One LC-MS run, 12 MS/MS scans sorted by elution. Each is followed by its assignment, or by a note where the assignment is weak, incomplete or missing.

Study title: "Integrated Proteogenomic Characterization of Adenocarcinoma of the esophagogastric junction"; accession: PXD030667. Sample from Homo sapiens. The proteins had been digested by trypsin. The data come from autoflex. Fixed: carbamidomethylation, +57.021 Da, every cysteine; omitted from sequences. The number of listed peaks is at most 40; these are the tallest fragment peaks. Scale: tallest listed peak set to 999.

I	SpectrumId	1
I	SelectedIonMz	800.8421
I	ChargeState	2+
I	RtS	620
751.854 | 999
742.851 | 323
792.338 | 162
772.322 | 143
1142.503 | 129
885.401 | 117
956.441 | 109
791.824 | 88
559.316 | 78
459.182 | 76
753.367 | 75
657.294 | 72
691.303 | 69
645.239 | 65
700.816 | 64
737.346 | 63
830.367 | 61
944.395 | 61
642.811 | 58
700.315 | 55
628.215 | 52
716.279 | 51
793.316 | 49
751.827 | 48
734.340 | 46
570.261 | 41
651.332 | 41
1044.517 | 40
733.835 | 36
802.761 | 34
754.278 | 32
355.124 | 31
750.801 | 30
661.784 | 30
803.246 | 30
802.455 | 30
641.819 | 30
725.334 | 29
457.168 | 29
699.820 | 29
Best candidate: SDQQGEALDSS[+79.9663]QKK, 90% or SDQQGEALDS[+79.9663]SQKK, 10%
Localization is not certain.
Cleavages seen: 7 of 13 | Source protein: Leucine-rich repeat flightless-interacting protein 1 (LRRFIP1, Q32MZ4) | Organism: Homo sapiens
Interpreted peaks for the first candidate: b(4) 459.18; y(5)-H3PO4 559.32; y(4) 570.26; b(6)-NH3 628.22; b(6) 645.24; y(5) 657.29; y(12)-NH3^2 691.30; y(12)^2 699.82; b(7) 716.28; precursor-H3PO4^2 751.85; y(6) 772.32; precursor-NH3^2 792.34; y(7) 885.40; b(9) 944.40; y(8) 956.44; y(10)-H3PO4 1044.52; y(10) 1142.50

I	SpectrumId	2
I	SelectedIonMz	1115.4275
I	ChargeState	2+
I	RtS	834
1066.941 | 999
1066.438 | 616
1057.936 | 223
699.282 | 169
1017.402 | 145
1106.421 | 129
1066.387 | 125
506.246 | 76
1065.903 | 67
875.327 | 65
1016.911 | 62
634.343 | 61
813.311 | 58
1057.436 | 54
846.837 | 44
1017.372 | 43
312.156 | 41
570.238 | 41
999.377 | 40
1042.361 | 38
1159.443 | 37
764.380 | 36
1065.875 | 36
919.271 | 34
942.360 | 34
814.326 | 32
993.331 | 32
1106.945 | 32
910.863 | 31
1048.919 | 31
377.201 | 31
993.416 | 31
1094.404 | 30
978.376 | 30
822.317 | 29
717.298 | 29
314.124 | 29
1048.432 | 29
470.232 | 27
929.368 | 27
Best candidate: VPDEEENEES[+79.9663]DNEKETEK, 99%
Cleavages seen: 12 of 17 | Source protein: DNA topoisomerase 2-alpha (TOP2A, P11388) | Organism: Homo sapiens
Interpreted peaks: b(3) 312.16; y(3) 377.20; y(4) 506.25; b(5) 570.24; y(5) 634.34; b(6) 699.28; y(12)-H3PO4^2 717.30; b(7) 813.31; y(13)-NH3^2 822.32; y(15)-H3PO4^2 910.86; b(8) 942.36; y(17)-H3PO4^2 1016.91; y(16)^2 1017.37; b(17)^2 1042.36; y(17)^2 1065.90; precursor-H3PO4^2 1066.44; precursor-H3PO4^2+i 1066.94; precursor-H2O^2 1106.42; y(9) 1159.44

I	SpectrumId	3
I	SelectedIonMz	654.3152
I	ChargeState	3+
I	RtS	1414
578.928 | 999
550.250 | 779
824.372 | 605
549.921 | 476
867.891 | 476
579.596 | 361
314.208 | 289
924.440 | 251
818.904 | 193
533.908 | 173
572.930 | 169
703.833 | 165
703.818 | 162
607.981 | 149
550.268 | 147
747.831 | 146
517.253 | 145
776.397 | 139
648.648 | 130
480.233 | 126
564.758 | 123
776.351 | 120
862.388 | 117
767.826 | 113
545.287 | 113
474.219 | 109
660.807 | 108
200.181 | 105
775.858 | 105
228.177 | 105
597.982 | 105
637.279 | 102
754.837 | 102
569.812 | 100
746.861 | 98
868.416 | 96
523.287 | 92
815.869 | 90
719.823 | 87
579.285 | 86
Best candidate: IISPGSSTPSSTRS[+79.9663]PPPGR, 40% or IISPGSST[+79.9663]PSSTRSPPPGR, 10% or IISPGSSTPS[+79.9663]STRSPPPGR, 10% or IISPGSS[+79.9663]TPSSTRSPPPGR, 10% or none of these, 30%
Localization is not certain.
Interpreted peaks for the first candidate: b(3) 314.21; y(8)^2 474.22; y(5) 523.29; y(16)^3 549.92; y(17)^3 578.93; precursor-NH3^3 648.65; y(13)^2 703.82; b(14)^2 719.82; y(15)^2 775.86; y(16)-NH3^2 815.87; y(17)-H3PO4^2 818.90; y(16)^2 824.37; y(17)^2 867.89; y(18)^2 924.44

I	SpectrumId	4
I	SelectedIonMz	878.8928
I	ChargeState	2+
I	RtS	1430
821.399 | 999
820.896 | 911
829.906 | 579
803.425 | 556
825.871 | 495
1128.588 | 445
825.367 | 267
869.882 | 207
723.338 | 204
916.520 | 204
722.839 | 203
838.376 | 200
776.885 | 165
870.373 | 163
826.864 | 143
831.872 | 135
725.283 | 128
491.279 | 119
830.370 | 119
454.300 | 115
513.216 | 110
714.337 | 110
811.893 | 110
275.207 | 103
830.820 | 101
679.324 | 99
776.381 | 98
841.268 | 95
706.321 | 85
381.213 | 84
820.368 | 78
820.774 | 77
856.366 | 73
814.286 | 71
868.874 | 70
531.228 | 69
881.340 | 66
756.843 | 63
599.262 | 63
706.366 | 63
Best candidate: LTSS[+79.9663]CPDLPSQTDKK, 80% or LTS[+79.9663]SCPDLPSQTDKK, 20%
Localization is not certain.
Source protein: Syntaxin-17 (STX17, P56962) | Organism: Homo sapiens
Interpreted peaks for the first candidate: y(2) 275.21; y(4) 491.28; b(5)-H3PO4 531.23; y(12)-H3PO4^2 679.32; y(6) 706.37; y(13)-H3PO4^2 722.84; y(13)-H3PO4^2+i 723.34; b(14)-H3PO4^2 756.84; y(7) 803.43; precursor-H3PO4^2 829.91; b(7) 841.27; precursor-H2O^2 869.88; precursor-NH3^2 870.37; y(8) 916.52; y(10) 1128.59

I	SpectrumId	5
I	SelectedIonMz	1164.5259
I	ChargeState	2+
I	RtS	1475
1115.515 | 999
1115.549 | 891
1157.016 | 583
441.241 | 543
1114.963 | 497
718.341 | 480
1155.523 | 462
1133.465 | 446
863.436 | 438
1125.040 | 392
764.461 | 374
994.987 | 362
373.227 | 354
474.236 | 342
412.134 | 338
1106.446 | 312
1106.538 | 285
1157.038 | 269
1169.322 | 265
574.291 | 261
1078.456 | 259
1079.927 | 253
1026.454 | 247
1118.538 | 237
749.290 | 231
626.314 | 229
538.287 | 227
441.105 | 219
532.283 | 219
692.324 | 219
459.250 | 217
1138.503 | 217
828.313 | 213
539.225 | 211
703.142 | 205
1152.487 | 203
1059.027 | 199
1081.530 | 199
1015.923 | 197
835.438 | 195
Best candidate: DKKS[+79.9663]PLIESTANMDNNQSQK, 50% or DKKSPLIES[+79.9663]TANMDNNQSQK, 5% or none of these, 45%
Localization is not certain.
Interpreted peaks for the first candidate: b(4)-H3PO4 441.24; b(4) 539.23; y(6) 718.34; b(7)-H3PO4 764.46; y(9) 1078.46; precursor-H3PO4^2 1115.55; precursor-H2O^2 1155.52

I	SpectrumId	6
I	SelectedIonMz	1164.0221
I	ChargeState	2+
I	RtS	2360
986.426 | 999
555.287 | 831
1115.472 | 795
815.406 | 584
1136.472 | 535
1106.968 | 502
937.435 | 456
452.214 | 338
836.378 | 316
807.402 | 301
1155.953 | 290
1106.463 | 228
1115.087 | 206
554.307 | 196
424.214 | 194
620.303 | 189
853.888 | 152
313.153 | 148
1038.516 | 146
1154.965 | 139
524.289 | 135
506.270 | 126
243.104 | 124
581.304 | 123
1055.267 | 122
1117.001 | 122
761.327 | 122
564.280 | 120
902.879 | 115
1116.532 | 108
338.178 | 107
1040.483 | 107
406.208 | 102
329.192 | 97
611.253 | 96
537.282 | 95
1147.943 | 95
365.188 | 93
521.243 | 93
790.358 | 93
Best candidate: ANGLPAGPEPASEPGS[+79.9663]PYPEGPR, 90%
Cleavages seen: 9 of 22 | Source protein: Pleckstrin homology domain-containing family A member 6 (PLEKHA6, Q9Y2H5) | Organism: Homo sapiens
Interpreted peaks: b(3) 243.10; y(3) 329.19; b(4)-H2O 338.18; internal PAGPE 452.21; b(6)-H2O 506.27; b(6) 524.29; y(5)-H2O 537.28; y(5) 555.29; b(7)-NH3 564.28; b(7) 581.30; b(9)-NH3 790.36; b(9) 807.40; y(7) 815.41; y(19)-H3PO4^2 937.44; y(19)^2 986.43; y(10)-H3PO4 1038.52; y(10) 1136.47

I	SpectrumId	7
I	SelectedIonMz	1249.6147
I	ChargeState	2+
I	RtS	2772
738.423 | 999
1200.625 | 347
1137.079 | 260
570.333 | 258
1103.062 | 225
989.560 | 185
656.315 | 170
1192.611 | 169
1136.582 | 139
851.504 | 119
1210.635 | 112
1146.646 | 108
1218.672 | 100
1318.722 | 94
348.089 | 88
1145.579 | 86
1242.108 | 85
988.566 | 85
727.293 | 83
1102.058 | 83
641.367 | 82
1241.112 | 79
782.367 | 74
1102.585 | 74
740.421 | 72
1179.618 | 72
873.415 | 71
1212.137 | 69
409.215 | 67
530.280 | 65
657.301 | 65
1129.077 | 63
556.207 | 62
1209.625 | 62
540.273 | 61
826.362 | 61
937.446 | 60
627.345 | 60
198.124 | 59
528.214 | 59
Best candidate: KS[+79.9663]PTMEQAVQTASAHLPAPAAVGR, 85% or none of these, 15%
Cleavages seen: 8 of 23 | Source protein: Protein LSM14 homolog A (LSM14A, Q8ND56) | Organism: Homo sapiens
Interpreted peaks: b(2)-H3PO4 198.12; internal SAHL 409.22; y(6) 570.33; y(7) 641.37; b(6)-H3PO4 656.32; y(8) 738.42; y(9) 851.50; y(10) 988.57; y(22)^2 1102.06; y(23)-H3PO4^2 1136.58; y(23)-H3PO4^2+i 1137.08; y(12) 1146.65; precursor-H3PO4^2 1200.63; precursor-NH3^2 1241.11; y(14) 1318.72

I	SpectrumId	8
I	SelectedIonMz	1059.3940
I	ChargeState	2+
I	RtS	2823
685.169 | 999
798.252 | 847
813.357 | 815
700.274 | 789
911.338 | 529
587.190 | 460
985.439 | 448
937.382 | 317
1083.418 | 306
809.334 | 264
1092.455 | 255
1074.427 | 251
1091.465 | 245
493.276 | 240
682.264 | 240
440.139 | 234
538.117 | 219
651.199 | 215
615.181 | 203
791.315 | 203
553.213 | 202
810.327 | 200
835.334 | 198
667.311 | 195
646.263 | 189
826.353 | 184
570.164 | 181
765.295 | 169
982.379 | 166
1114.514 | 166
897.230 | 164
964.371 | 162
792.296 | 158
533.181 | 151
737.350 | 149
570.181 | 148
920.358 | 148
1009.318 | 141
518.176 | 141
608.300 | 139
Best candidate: LNSDDTYQTALLS[+79.9663]GS[+79.9663]DEE, 90%
Cleavages seen: 4 of 17 | Source protein: Transmembrane protein 45B (TMEM45B, Q96B21) | Organism: Homo sapiens
Interpreted peaks: y(5)-H3PO4 518.18; b(6) 646.26; y(6)-H3PO4 685.17; b(7)-H2O 791.32; b(7)-NH3 792.30; y(7)-H3PO4 798.25; b(7) 809.33; y(8)-H3PO4 911.34; b(8)-NH3 920.36; b(8) 937.38; y(9)-H3PO4 982.38; y(8) 1009.32; y(10)-H3PO4 1083.42; b(10)-H2O 1091.47; b(10)-NH3 1092.46

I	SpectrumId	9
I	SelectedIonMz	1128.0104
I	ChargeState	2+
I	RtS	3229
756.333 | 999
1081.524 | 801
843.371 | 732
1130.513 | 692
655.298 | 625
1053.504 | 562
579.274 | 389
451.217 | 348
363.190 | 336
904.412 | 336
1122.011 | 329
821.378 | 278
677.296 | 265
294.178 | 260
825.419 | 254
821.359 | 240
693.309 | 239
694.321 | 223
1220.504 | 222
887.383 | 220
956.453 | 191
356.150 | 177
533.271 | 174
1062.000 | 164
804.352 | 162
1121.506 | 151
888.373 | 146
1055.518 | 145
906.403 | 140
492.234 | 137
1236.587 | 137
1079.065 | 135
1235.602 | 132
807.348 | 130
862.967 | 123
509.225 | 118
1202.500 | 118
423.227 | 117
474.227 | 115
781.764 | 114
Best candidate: [-17.0265]-QPLEQNQTIS[+79.9663]PLSTYEESK, 99%
Cleavages seen: 12 of 18 | Source protein: Zinc finger protein 148 (ZNF148, Q9UQR1) | Organism: Homo sapiens
Interpreted peaks: a(3) 294.18; y(3) 363.19; b(4) 451.22; y(4)-H2O 474.23; y(4) 492.23; b(5) 579.27; y(5) 655.30; b(6) 693.31; y(6) 756.33; b(7)-NH3 804.35; b(7) 821.38; y(7) 843.37; b(8)-H2O 904.41; y(8) 956.45; y(9) 1053.50; b(10) 1202.50; y(10) 1220.50; y(11)-H3PO4 1235.60

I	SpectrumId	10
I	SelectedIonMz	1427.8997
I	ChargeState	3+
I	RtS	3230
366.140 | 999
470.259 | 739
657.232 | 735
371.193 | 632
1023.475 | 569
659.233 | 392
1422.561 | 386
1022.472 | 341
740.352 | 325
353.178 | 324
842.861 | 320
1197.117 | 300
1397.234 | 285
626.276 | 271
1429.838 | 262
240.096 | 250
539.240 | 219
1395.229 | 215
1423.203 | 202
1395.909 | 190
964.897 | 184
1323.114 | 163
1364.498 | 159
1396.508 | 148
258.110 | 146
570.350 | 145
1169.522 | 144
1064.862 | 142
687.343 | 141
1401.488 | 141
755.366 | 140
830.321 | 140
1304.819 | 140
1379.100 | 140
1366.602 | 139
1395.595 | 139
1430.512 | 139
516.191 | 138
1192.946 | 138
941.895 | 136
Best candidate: EQLVPGS[+79.9663]DKVEEDSEDEEEEEDPSESDFPGELSGFCR, 40% or EQLVPGSDKVEEDS[+79.9663]EDEEEEEDPSESDFPGELSGFCR, 30% or EQLVPGSDKVEEDSEDEEEEEDPSES[+79.9663]DFPGELSGFCR, 10% or EQLVPGSDKVEEDSEDEEEEEDPS[+79.9663]ESDFPGELSGFCR, 5%
Localization is not certain.
Source protein: Protein eva-1 homolog C (EVA1C, P58658) | Organism: Homo sapiens
Interpreted peaks for the first candidate: b(2)-H2O 240.10; b(2) 258.11; b(3)-H2O 353.18; b(3) 371.19; b(4) 470.26; internal PSESD 516.19; y(4) 539.24; y(5) 626.28; y(15)^2 842.86; y(17)^2 964.90; y(9) 1022.47; y(10) 1169.52; precursor-H3PO4^3 1395.23

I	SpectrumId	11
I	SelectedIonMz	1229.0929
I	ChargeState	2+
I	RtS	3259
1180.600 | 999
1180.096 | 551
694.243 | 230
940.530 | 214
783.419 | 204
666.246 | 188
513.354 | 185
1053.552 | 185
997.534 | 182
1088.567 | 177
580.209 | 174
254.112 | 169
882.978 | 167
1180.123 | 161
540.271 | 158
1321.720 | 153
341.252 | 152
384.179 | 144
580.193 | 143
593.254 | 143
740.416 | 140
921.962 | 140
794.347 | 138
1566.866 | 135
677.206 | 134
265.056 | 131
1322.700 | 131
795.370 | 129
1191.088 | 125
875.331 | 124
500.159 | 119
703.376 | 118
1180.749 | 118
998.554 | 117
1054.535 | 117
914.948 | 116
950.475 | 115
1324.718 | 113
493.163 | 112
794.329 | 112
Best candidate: S[+79.9663]PSLDNPTPFPNLGPSENPLKR, 65% or SPS[+79.9663]LDNPTPFPNLGPSENPLKR, 25%
Localization is not certain.
Source protein: Interferon regulatory factor 3 (IRF3, Q14653) | Organism: Homo sapiens
Interpreted peaks for the first candidate: b(3)-H3PO4 254.11; b(2) 265.06; y(4) 513.35; b(5) 580.21; a(6) 666.25; b(6)-NH3 677.21; b(6) 694.24; y(14)^2 783.42; b(8)-NH3 875.33; y(8) 940.53; y(9) 997.53; y(19)^2 1053.55; y(20)-NH3^2 1088.57; precursor-H3PO4^2 1180.10; precursor-H3PO4^2+i 1180.60; y(12) 1321.72

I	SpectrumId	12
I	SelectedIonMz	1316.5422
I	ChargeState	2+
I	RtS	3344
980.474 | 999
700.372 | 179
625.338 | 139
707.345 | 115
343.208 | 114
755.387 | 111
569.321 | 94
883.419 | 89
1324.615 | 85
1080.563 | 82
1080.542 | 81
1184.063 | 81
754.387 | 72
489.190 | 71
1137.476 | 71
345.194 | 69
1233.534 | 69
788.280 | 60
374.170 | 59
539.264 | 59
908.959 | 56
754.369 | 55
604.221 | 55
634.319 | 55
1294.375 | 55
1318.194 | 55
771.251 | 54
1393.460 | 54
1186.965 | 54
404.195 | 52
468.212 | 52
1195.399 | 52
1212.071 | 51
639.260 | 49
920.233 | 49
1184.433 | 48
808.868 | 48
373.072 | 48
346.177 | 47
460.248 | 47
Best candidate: LFPEFDDS[+79.9663]DYDEVPEEGPGAPAR, 55% or LFPEFDDSDY[+79.9663]DEVPEEGPGAPAR, 35%
Localization is not certain.
Source protein: Arf-GAP with Rho-GAP domain, ANK repeat and PH domain-containing protein 1 (ARAP1, Q96P48) | Organism: Homo sapiens
Interpreted peaks for the first candidate: y(3) 343.21; internal FPE 374.17; internal PEFDD 604.22; y(7) 625.34; b(5) 634.32; y(8) 754.39; y(9) 883.42; y(10) 980.47; y(21)-H3PO4^2 1137.48